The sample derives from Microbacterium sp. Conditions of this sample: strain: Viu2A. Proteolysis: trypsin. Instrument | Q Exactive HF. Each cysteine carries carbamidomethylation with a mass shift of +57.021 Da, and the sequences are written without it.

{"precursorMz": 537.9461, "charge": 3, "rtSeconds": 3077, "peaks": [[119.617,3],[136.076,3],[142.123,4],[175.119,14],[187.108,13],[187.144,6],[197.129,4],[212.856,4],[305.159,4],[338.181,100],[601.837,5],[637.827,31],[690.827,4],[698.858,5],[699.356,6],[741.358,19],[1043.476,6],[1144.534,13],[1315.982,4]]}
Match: ITELRNFERDYR - 0.90
Formula: C70H110N22O22 | Calculated mass: 1610.8165 Da | Bond coverage: 4 of 11 | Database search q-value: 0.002 | Measured neutral mass: 1610.816 Da | Residues the ladder does not order: I1-T2, E3-E8, R9-D10
Labelled peaks:
- 136.076: Y immonium
- 175.119: y1
- 187.144: a2
- 197.129: b2-H2O
- 305.159: y4^2
- 338.181: y2
- 637.827: b10^2
- 699.356: y10^2
- 741.358: y11-NH3^2